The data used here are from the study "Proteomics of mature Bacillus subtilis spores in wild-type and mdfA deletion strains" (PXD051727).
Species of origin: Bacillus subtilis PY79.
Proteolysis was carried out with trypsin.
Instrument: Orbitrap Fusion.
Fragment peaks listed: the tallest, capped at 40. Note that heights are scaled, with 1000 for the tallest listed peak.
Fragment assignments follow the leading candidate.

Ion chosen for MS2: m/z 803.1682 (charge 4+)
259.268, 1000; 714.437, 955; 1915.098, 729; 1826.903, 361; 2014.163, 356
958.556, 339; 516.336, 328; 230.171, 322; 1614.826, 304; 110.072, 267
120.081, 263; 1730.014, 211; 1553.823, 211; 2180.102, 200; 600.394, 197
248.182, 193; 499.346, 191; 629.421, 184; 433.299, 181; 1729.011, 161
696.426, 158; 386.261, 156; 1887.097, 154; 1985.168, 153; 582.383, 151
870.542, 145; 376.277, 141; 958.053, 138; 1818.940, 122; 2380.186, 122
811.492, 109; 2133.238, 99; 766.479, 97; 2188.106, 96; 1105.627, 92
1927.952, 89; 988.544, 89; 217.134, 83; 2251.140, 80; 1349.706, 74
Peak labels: [(376.28, "y1 +K[+229.1629]"), (433.30, "y2 +G"), (386.26, "b2 +[+229.1629]-GV"), (499.35, "b3 +I"), (600.39, "b4 +T"), (714.44, "b5 +N"), (811.49, "b6 +P"), (958.56, "b7 +F"), (1105.63, "b8 +F"), (1553.82, "b12"), (1818.94, "b14 +HQ"), (2180.10, "b17 +VFD"), (2251.14, "b18 +A"), (2380.19, "b19 +E"), (516.34, "y3-CH4SO"), (629.42, "y4-CH4SO"), (766.48, "y5-CH4SO"), (1826.90, "y14-CH4SO"), (1927.95, "y15-CH4SO"), (2188.11, "y17-CH4SO"), (582.38, "b4-H2O"), (696.43, "b5-H2O"), (110.07, "immonium H"), (120.08, "immonium F"), (230.17, "whole tag")]
Candidate sequences:
  [+229.1629]-GVITNPFFLTPDHQVFDAEHLM[+15.9949]GK[+229.1629], carrying a sodium ion in place of a proton (+21.982 Da) at an undetermined site: good
Protein: Inosine-5'-monophosphate dehydrogenase (guaB, P21879)
Protein positions: 94-117
Protein's organism: Bacillus subtilis